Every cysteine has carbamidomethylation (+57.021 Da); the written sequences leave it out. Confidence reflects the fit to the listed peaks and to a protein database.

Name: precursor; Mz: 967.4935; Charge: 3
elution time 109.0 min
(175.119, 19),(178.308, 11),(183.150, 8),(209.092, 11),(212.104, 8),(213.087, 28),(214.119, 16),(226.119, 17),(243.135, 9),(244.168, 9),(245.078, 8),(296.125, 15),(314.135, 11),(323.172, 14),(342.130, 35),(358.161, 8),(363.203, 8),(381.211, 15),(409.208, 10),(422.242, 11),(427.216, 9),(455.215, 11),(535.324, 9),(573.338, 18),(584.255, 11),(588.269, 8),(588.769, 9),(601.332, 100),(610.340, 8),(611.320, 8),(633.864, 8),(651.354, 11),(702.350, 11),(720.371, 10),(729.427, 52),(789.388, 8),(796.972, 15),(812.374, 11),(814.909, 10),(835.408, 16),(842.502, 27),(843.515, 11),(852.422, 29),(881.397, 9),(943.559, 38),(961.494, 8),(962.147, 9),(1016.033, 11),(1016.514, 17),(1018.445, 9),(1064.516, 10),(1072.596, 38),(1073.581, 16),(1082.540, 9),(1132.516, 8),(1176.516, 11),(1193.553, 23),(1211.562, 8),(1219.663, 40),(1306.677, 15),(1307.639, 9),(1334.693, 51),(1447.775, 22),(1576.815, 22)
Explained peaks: 175.119 y1, 209.092 b2-H2O, 212.104 int(NP), 213.087 int(PD), 243.135 int(EI), 245.078 int(DE), 296.125 b3-H2O, 314.135 b3, 342.130 int(PDE), 358.161 int(DEI), 409.208 b4-H2O, 427.216 b4, 455.215 int(PDEI), 584.255 int(PDEIE), 601.332 y5, 610.340 y10^2, 651.354 b6-H2O, 729.427 y6, 842.502 y7, 852.422 b8-H2O, 943.559 y8, 961.494 p-H2O^3, 1016.033 y17^2, 1064.516 b10-H2O, 1072.596 y9, 1193.553 b11-H2O, 1211.562 b11, 1219.663 y10, 1334.693 y11, 1447.775 y12, 1576.815 y13
Interpretation: EPSLKNSNPDEIEIDFETLKPS(fo)TLR
Estimated probability: 40%
Alternative assignments: EPSLKNSNPDEIEIDFETLKPST(fo)LR, 25%; EPSLKNSNPDEIEIDFETLK(fo)PSTLR, 20%
Protein match: Bromodomain-containing protein 4 (BRD4, O60885)
Protein positions: 641-665
Protein's organism: Homo sapiens

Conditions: Sample: Homo sapiens. The enzyme used for digestion was trypsin. Instrument = Orbitrap Fusion Lumos; fragmentation = HCD.